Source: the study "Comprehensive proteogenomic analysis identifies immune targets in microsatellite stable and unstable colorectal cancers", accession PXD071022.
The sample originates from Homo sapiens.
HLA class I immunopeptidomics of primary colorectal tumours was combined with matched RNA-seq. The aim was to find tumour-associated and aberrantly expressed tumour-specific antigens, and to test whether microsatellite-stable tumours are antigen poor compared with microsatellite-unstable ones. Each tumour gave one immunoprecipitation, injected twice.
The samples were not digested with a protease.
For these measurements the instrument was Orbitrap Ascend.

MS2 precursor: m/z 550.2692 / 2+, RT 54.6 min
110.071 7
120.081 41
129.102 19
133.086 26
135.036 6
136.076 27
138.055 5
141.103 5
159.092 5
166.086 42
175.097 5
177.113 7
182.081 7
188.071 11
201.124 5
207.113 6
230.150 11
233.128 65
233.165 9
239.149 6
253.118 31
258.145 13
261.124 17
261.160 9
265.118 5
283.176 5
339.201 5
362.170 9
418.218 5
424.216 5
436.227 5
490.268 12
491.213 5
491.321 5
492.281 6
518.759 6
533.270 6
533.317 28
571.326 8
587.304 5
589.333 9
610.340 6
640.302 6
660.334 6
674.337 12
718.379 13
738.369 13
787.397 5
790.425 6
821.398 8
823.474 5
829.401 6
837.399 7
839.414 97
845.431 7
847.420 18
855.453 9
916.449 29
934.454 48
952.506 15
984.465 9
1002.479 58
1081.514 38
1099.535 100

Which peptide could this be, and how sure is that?
PYTKVEESF, 99%

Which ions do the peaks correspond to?
120.081 -> Imm-F, 136.076 -> Imm-Y, 166.086 -> y1, 230.150 -> internal TK, 233.128 -> a2, 253.118 -> y2, 261.124 -> b2, 265.118 -> internal YT, 362.170 -> b3, 424.216 -> b7++, 490.268 -> b4, 492.281 -> internal YTKV, 571.326 -> b5-H2O, 589.333 -> b5, 718.379 -> b6, 738.369 -> y6, 821.398 -> y7-H2O, 829.401 -> b7-H2O, 839.414 -> y7, 847.420 -> b7, 916.449 -> b8-H2O, 934.454 -> b8, 984.465 -> y8-H2O, 1002.479 -> y8, 1099.535 -> parent